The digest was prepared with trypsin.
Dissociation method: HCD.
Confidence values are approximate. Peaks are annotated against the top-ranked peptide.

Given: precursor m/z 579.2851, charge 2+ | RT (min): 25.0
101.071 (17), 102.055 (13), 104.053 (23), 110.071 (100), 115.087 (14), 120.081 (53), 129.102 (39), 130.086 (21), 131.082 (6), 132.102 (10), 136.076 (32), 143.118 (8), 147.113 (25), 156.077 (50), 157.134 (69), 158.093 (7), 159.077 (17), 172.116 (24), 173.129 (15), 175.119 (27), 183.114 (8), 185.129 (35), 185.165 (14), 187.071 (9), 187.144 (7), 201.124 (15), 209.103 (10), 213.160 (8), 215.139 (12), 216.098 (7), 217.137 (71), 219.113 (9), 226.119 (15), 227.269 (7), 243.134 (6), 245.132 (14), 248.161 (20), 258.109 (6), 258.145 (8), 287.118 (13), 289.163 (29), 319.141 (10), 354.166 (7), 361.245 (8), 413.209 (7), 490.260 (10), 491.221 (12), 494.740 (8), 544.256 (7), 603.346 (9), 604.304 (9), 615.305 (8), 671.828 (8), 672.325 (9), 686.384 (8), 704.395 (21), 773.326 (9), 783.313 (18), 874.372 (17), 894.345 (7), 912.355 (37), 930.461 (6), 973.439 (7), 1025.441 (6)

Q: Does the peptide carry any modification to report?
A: No modification to report.

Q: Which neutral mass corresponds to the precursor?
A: It is 1156.556 Da, since (m/z − 1.00728) × 2 gives that value.

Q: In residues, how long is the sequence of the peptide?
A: The peptide is 11 residues long.

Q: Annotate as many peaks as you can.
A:
y1 +H	156.077
y2 +M	287.118
y5 +SGL	544.256
y7 +ND	773.326
y8 +T	874.372
y9 +V	973.439
b2 +AI	185.129
a2	157.134
SGL internal	258.145
imm(M)	104.053
imm(H)	110.071

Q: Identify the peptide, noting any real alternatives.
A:
  AIVTNDSGLMH (confident)

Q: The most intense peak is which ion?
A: Peak at m/z 110.071, assigned imm(H): the immonium ion of histidine.